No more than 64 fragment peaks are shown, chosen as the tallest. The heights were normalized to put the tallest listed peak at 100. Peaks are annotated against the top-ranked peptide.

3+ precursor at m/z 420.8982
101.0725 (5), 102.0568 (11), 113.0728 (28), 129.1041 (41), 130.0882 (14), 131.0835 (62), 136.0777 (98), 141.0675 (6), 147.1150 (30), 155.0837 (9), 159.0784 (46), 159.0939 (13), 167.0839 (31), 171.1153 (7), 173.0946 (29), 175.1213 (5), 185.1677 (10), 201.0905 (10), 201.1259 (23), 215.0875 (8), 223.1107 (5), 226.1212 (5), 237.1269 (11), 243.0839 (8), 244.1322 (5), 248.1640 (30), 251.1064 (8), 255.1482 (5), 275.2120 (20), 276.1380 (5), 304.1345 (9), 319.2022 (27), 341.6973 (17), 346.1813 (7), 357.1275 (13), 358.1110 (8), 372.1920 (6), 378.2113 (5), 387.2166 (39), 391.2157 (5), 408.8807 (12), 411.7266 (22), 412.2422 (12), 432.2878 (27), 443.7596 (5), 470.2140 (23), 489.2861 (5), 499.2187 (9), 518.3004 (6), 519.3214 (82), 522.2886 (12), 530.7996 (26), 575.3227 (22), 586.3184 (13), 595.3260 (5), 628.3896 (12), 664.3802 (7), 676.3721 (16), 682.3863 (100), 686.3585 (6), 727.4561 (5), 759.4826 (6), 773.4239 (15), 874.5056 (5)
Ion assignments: y1-H2O 129.1041; y1 147.1150; a2 173.0946; y8^2+ 530.7996; y1-NH3 130.0882; y9-H2O^2+ 586.3184; imm W 159.0939; y8-NH3^2+ 522.2886; imm E 102.0568; b2 201.0905; y4 518.3004; b6^2+ 372.1920; y6 759.4826; y9^2+ 595.3260; y7 874.5056
Assignment: AEWDKLKNEK (good, 90%)
Modifications: none
Formula: C56H89N15O18
Precursor mass error: +17.2 ppm
Explained intensity: 19%
Bond coverage: 6 of 9
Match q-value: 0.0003
From protein: Phosphoenolpyruvate-protein phosphotransferase (ptsP, A0AAW9K5H8)
Species: Carnobacterium maltaromaticum
Precursor neutral mass: 1259.673 Da
Order taken from the database: K5-L6, K7-E9

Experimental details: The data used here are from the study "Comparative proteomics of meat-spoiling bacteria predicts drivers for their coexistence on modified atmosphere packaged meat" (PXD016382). Recorded for this sample: material: bacterial cells; medium: meat simulation medium; time: exponential growth phase. enzyme=trypsin. The fragmentation method was HCD, and the measurements were made on Q Exactive HF-X.